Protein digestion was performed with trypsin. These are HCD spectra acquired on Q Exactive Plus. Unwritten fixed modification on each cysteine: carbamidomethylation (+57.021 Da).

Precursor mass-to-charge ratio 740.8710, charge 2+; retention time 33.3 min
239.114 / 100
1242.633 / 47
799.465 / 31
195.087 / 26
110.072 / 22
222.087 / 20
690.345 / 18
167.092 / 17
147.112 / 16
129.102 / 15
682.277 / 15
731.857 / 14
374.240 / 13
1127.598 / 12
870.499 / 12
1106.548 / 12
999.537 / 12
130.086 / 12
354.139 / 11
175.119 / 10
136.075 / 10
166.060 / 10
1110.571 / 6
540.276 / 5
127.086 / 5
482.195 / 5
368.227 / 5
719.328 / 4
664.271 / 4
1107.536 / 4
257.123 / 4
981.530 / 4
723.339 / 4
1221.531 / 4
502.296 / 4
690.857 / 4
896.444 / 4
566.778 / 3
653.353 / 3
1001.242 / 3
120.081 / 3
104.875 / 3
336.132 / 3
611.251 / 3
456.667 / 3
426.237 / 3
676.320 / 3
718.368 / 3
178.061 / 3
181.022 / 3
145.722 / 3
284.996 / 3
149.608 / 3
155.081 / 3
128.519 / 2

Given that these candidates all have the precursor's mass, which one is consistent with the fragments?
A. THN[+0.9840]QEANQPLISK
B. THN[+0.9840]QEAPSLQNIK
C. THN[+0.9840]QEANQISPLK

THN[+0.9840]QEAPSLQNIK, labeled B. b and y ion matches: 12 for A, 15 for B and 13 for C.

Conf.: high, 99%
Identified fragments: y1 147.112, y3 374.240, y4 502.296, y7 799.465, y8 870.499, y9 999.537, y10 1127.598, y11 1242.633, y12 2+ 690.345, b2 239.114, b3 354.139, b4 482.195, b5 611.251, b6 682.277, b11 1221.531, y1-H2O 129.102, y1-NH3 130.086, y9-H2O 981.530, y10-NH3 1110.571, b3-H2O 336.132, b6-H2O 664.271, parent-H2O 2+ 731.857, internal-PSLQN 540.276, immonium H 110.072